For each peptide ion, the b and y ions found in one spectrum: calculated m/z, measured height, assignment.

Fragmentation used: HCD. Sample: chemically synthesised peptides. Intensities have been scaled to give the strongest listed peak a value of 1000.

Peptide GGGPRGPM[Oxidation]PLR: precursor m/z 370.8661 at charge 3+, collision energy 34
-----
115.050 221 "b2"
172.072 40 "b3"
175.119 473 "y1"
193.132 60 "y3(2+)"
288.203 55 "y2"
290.154 100 "b7(2+)"
385.256 1000 "y3"
425.226 73 "b5"
470.263 194 "y8(2+)"
482.247 86 "b6"
498.774 114 "y9(2+)"
532.291 42 "y4"
-----

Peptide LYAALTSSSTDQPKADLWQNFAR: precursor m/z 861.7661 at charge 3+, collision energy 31
-----
175.119 178 "y1"
246.156 49 "y2"
277.155 1000 "b2"
348.192 862 "b3"
393.224 59 "y3"
419.229 369 "b4"
507.267 130 "y4"
532.313 41 "b5"
624.828 30 "y10(2+)"
633.361 16 "b6"
635.326 149 "y5"
673.354 188 "y11(2+)"
737.383 76 "y12(2+)"
794.897 37 "y13(2+)"
821.405 168 "y6"
845.421 107 "y14(2+)"
888.937 141 "y15(2+)"
932.453 283 "y16(2+)"
934.489 248 "y7"
975.969 554 "y17(2+)"
1026.493 890 "y18(2+)"
1049.516 183 "y8"
1083.035 323 "y19(2+)"
1110.531 38 "b11"
1118.553 306 "y20(2+)"
1120.553 251 "y9"
1154.072 447 "y21(2+)"
1235.604 51 "y22(2+)"
1248.648 53 "y10"
1345.701 560 "y11"
1473.760 87 "y12"
1588.787 52 "y13"
1689.834 24 "y14"
-----

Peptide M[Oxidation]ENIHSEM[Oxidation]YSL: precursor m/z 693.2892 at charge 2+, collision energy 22
-----
132.102 53 "y1"
219.134 431 "y2"
277.085 58 "b2"
382.197 141 "y3"
391.128 22 "b3"
429.177 15 "b7(2+)"
502.694 788 "b8(2+)"
504.212 40 "b4"
529.233 45 "y4"
584.226 554 "b9(2+)"
627.742 1000 "b10(2+)"
641.271 77 "b5"
728.303 36 "b6"
745.307 20 "y6"
857.346 109 "b7"
882.366 36 "y7"
995.450 20 "y8"
1004.381 481 "b8"
1109.493 46 "y9"
1167.445 355 "b9"
1254.477 47 "b10"
-----

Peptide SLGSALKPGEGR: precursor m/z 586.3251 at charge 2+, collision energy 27
-----
175.119 25 "y1"
201.123 125 "b2"
232.140 232 "y2"
258.145 62 "b3"
322.180 14 "y6(2+)"
345.177 44 "b4"
361.183 7 "y3"
378.722 14 "y7(2+)"
414.240 58 "y8(2+)"
416.214 137 "b5"
418.204 22 "y4"
457.756 132 "y9(2+)"
486.267 667 "y10(2+)"
515.257 1000 "y5"
529.298 133 "b6"
542.809 115 "y11(2+)"
643.352 367 "y6"
657.393 79 "b7"
754.446 8 "b8"
756.436 246 "y7"
827.473 125 "y8"
914.505 39 "y9"
940.510 107 "b10"
971.527 228 "y10"
997.531 7 "b11"
-----

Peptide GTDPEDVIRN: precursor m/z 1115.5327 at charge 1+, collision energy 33
-----
501.314 1000 "y4"
616.341 202 "y5"
714.294 153 "b7"
842.437 275 "y7"
957.464 440 "y8"
983.479 748 "b9"
-----

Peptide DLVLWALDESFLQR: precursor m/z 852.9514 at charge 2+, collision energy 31
-----
175.119 142 "y1"
229.118 879 "b2"
303.178 93 "y2"
328.187 1000 "b3"
416.262 98 "y3"
441.271 198 "b4"
563.330 105 "y4"
627.350 94 "b5"
632.820 10 "y10(2+)"
650.362 234 "y5"
689.362 3 "y11(2+)"
698.387 108 "b6"
779.405 340 "y6"
811.471 15 "b7"
894.432 423 "y7"
926.498 2 "b8"
1007.516 516 "y8"
1055.541 3 "b9"
1078.553 826 "y9"
1264.632 645 "y10"
1377.716 249 "y11"
1476.785 18 "y12"
-----

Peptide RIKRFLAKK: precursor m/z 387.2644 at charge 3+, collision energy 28
-----
147.113 188 "y1"
277.698 60 "b4(2+)"
407.774 36 "b6(2+)"
443.293 171 "b7(2+)"
507.340 1000 "b8(2+)"
606.397 31 "y5"
-----

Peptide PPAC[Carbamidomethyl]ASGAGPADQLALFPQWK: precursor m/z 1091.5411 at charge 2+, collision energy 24
-----
266.150 40 "b3"
333.192 105 "y2"
497.218 58 "b5"
558.303 1000 "y4"
584.250 41 "b6"
705.372 248 "y5"
712.308 142 "b8"
769.330 91 "b9"
818.456 82 "y6"
889.493 94 "y7"
1043.015 118 "y20(2+)"
1052.447 215 "b12"
1130.636 127 "y9"
1293.589 54 "b14"
1364.626 98 "b15"
1413.753 42 "y12"
1470.774 119 "y13"
1477.710 164 "b16"
1624.779 312 "b17"
-----

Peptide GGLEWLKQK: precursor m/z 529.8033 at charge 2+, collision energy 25
-----
115.050 14 "b2"
147.113 293 "y1"
228.134 369 "b3"
275.171 286 "y2"
357.177 343 "b4"
403.266 420 "y3"
416.240 390 "y6(2+)"
472.782 404 "y7(2+)"
501.293 191 "y8(2+)"
516.350 461 "y4"
543.256 269 "b5"
656.340 307 "b6"
702.430 1000 "y5"
784.435 41 "b7"
831.472 595 "y6"
912.494 356 "b8"
-----

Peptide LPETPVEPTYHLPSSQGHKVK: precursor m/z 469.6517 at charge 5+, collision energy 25
-----
147.113 51 "y1"
211.144 36 "b2"
246.181 26 "y2"
323.182 36 "y9(3+)"
340.187 17 "b3"
374.276 18 "y3"
392.227 23 "y7(2+)"
406.563 22 "y11(3+)"
435.743 21 "y8(2+)"
441.234 227 "b4"
460.918 45 "y12(3+)"
484.270 300 "y9(2+)"
494.600 78 "y13(3+)"
511.335 10 "y4"
526.951 1000 "y14(3+)"
538.287 224 "b5"
540.812 60 "y10(2+)"
568.357 57 "y5"
609.341 107 "y11(2+)"
637.356 312 "b6"
669.022 11 "y18(3+)"
690.873 54 "y12(2+)"
696.415 18 "y6"
741.397 49 "y13(2+)"
766.398 35 "b7"
781.398 10 "b14(2+)"
783.447 18 "y7"
789.923 22 "y14(2+)"
870.479 13 "y8"
967.532 65 "y9"
1080.616 9 "y10"
-----

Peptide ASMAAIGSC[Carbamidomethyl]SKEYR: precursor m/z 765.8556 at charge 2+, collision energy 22
-----
338.182 294 "y2"
432.191 266 "b5"
545.275 191 "b6"
550.264 184 "y9(2+)"
686.821 181 "y12(2+)"
929.415 193 "y7"
986.436 1000 "y8"
1099.520 353 "y9"
1170.557 327 "y10"
1193.529 222 "b12"
1241.594 169 "y11"
-----

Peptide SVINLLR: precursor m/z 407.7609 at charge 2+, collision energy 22
-----
175.119 33 "y1"
187.108 388 "b2"
258.169 1 "y4(2+)"
288.203 50 "y2"
300.192 35 "b3"
314.711 176 "y5(2+)"
364.245 14 "y6(2+)"
401.287 83 "y3"
414.235 10 "b4"
515.330 377 "y4"
527.319 10 "b5"
628.414 1000 "y5"
727.482 6 "y6"
-----